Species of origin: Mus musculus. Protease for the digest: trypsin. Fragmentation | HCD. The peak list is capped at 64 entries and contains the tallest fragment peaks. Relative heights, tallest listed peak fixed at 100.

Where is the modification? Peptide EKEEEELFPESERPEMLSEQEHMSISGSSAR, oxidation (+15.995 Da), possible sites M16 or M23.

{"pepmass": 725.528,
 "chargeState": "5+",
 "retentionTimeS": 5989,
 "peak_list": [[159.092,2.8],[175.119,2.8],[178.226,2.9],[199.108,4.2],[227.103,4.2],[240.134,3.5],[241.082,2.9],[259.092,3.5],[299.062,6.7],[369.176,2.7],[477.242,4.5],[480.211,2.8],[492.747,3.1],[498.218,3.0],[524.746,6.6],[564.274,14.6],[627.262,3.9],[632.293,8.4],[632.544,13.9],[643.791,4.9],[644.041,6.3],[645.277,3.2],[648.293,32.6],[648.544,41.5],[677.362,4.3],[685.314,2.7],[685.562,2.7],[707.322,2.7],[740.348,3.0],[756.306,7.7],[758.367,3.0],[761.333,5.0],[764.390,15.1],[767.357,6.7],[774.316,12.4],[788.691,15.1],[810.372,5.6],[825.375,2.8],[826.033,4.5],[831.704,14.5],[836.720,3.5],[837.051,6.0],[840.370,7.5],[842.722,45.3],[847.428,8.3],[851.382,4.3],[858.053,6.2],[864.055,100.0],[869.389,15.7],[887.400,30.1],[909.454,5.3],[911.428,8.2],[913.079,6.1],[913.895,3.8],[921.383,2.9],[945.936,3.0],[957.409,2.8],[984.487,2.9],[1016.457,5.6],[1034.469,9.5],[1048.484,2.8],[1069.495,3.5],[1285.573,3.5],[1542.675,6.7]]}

So it is M23: EKEEEELFPESERPEMLSEQEHM[+15.9949]SISGSSAR. Agreement with y10++ at 524.746, y14++ at 761.333 and y9 at 911.428 is found for M23 but not for M16.

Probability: 0.99
Peak identities: 175.119 [y1], 477.242 [y5], 564.274 [y6], 677.362 [y7], 764.390 [y8], 911.428 [y9], 1048.484 [y10], 524.746 [y10++], 761.333 [y14++], 788.691 [y21+++], 831.704 [y22+++], 864.055 [y23+++], 913.079 [y24+++], 648.293 [y28^5], 645.277 [b5], 774.316 [b6], 887.400 [b7], 1034.469 [b8], 847.428 [y9-CH4SO], 984.487 [y10-CH4SO], 492.747 [y10-CH4SO++], 240.134 [b2-H2O], 369.176 [b3-H2O], 498.218 [b4-H2O], 627.262 [b5-H2O], 756.306 [b6-H2O], 869.389 [b7-H2O], 1016.457 [b8-H2O], 199.108 [internal PE-CO], 227.103 [internal PE], 241.082 [internal EE-H2O], 259.092 [internal EE]